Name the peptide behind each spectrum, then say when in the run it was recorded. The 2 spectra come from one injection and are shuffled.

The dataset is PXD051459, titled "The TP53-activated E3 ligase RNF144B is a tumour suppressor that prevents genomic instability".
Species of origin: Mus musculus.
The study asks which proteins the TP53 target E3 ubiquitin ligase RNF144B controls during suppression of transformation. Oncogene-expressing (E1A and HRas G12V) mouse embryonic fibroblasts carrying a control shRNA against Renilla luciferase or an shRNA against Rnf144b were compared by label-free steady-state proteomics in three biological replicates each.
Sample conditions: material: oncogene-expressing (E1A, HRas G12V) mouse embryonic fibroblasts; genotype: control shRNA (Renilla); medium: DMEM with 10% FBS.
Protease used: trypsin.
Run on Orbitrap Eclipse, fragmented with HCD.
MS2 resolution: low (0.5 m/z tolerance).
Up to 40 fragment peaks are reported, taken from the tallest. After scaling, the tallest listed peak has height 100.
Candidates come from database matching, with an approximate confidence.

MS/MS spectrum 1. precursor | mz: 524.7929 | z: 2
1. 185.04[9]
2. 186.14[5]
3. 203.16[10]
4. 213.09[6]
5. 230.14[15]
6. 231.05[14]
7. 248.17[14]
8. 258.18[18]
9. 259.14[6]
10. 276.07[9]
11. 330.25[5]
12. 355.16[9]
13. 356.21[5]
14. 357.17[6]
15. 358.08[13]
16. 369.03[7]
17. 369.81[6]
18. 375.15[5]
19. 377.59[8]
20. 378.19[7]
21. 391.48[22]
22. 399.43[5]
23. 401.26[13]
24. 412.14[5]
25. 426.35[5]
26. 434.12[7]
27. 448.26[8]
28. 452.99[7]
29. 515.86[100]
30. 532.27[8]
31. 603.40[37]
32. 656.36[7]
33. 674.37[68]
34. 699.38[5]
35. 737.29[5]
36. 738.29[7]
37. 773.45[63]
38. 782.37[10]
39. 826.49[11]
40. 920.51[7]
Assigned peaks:
m/z 401.26: y_3 +ILR
m/z 603.40: y_5 +SD
m/z 674.37: y_6 +A
m/z 773.45: y_7 +V
m/z 920.51: y_8 +F
m/z 276.07: b_2 +QF
m/z 375.15: b_3 +V
m/z 656.36: y_6-18
m/z 258.18: b_2-18
m/z 357.17: b_3-18
m/z 358.08: b_3-17
m/z 248.17: a_2
m/z 515.86: p-18^2
Best candidate: QFVASDILR [almost certain]
tR = 60.2 min

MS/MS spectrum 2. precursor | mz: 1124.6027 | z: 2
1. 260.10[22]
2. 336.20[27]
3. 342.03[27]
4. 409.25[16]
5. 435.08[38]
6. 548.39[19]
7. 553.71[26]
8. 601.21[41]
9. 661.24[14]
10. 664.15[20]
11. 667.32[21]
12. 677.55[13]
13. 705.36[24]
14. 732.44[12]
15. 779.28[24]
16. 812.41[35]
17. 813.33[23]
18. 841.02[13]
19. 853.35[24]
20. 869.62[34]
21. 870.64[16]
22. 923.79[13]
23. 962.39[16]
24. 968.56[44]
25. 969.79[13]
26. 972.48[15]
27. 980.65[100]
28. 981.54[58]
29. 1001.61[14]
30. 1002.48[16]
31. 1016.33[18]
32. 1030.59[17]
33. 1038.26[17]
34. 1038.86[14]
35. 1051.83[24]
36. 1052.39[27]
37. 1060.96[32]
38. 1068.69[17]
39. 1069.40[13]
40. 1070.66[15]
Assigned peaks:
m/z 260.10: y_2 +LK
m/z 601.21: y_5 +PED
m/z 812.41: y_7 +PN
m/z 980.65: y_9 +PA
m/z 1038.86: y_19^2
m/z 336.20: b_3 +TAY
m/z 435.08: b_4 +V
m/z 548.39: b_5 +I
m/z 661.24: b_6 +L
m/z 732.44: b_7 +A
m/z 869.62: b_8 +H
m/z 968.56: b_9 +V
m/z 813.33: y_7 isotope
m/z 870.64: b_8 isotope
m/z 981.54: y_9 isotope
Best candidate: TAYVILAHVTAQPAPNPEDLK [almost certain]
tR = 68.3 min